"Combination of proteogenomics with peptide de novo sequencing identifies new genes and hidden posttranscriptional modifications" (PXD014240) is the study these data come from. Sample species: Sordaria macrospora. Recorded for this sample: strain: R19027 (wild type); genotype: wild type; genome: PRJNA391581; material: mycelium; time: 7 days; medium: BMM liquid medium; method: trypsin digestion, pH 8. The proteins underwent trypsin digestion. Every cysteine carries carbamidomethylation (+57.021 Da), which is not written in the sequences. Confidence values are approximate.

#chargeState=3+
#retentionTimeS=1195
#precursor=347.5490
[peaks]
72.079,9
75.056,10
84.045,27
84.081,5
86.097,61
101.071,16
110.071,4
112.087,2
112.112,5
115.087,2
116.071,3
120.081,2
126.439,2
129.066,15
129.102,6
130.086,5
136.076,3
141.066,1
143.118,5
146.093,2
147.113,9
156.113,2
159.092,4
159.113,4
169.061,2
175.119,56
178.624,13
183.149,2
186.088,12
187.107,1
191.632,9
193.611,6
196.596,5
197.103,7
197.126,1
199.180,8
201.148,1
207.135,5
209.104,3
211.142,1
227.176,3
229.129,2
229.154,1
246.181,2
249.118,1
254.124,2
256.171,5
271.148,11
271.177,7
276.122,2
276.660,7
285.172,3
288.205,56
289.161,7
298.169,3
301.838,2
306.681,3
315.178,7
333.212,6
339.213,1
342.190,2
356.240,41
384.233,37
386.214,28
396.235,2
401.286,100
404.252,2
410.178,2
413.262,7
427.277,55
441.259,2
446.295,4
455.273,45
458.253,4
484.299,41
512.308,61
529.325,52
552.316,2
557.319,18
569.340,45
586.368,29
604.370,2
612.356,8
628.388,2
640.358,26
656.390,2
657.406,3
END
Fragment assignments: y_1 (175.119), y_2 (288.205), y_3 (401.286), y_3²⁺ (201.148), y_5 (586.368), y_6 (657.406), b_3 (271.148), b_4 (384.233), b_5 (455.273), b_7 (640.358), y_2-NH3 (271.177), y_5-NH3 (569.340), y_5-NH3²⁺ (285.172), b_2-NH3 (197.103), b_3-NH3 (254.124), a_4 (356.240), a_5 (427.277), a_7 (612.356), internal AG (129.066), internal GQ (186.088), internal LI-CO (199.180), internal LI (227.176), immonium Q-NH3 (84.045), immonium L/I (86.097), immonium Q (101.071), immonium R-NH3 (112.087)
Peptide: GRGIAGQLIR
Confidence: 99%
Chemical formula: C44H81N17O12 | Calculated monoisotopic mass: 1039.6251 Da | Cleavages seen: 6 of 9 | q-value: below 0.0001 | Source protein: N-acetyltransferase domain-containing protein (SMACR_08179, A0A8S8ZNY6) | Precursor neutral mass: 1039.625 Da | Residues whose order the peaks leave open: G1-G3, G6-Q7
Likely interfering peptide: GRPFVVPGGR [z=3] - y_3 (289.161), y_4 (386.214), b_4 (458.253), b_5 (557.319), b_6 (656.390)